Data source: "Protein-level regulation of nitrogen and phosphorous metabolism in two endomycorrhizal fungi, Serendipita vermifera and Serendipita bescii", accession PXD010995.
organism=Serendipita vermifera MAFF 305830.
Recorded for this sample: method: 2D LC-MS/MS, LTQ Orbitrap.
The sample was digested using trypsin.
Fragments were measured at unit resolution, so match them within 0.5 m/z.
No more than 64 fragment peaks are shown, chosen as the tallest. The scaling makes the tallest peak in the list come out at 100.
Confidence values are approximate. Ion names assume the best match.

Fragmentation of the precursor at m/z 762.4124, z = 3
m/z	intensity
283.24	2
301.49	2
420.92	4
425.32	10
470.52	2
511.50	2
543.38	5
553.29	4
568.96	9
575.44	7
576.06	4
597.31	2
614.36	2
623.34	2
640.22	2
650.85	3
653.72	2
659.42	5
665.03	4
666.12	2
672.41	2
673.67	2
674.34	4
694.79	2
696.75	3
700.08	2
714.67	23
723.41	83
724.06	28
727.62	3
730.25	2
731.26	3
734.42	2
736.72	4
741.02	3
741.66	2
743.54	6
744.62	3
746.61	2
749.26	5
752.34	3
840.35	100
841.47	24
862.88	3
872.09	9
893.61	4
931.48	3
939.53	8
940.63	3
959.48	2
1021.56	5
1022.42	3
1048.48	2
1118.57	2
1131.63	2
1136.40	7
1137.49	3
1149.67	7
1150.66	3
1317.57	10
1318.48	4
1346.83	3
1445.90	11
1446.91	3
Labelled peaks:
543.38	y5+
614.36	y6+
743.54	y7+
840.35	y8+
420.92	y8++
939.53	y9+
470.52	y9++
1149.67	y11+
575.44	y11++
425.32	b5+
623.34	b7+
893.61	b11+
1021.56	b12+
511.50	b12++
568.96	b13++
1346.83	b15+
1445.90	b16+
723.41	b16++
872.09	b19++
1118.57	b13-H2O+
714.67	b16-H2O++
744.62	y7+ isotope
841.47	y8+ isotope
940.63	y9+ isotope
1022.42	b12+ isotope
1150.66	y11+ isotope
1446.91	b16+ isotope
Ranked matches: {"KAGPAPTAGAAQDPLVPEAPIDAK": "probable, 90%"}
PTMs: none; Monoisotopic mass: 2284.2063 Da; Error: +4.0 ppm; Matched intensity: 71%; Cleavages seen: 10 of 23; Source protein: Carbohydrate-binding module family 48 protein (M408DRAFT_129432, A0A0C3A7M0); Precursor neutral mass: 2284.215 Da; Peptide ends: one end was not made by the enzyme; Order taken from the database: K1-A5, P6-T7, A8-A11, P14-L15, P20-K24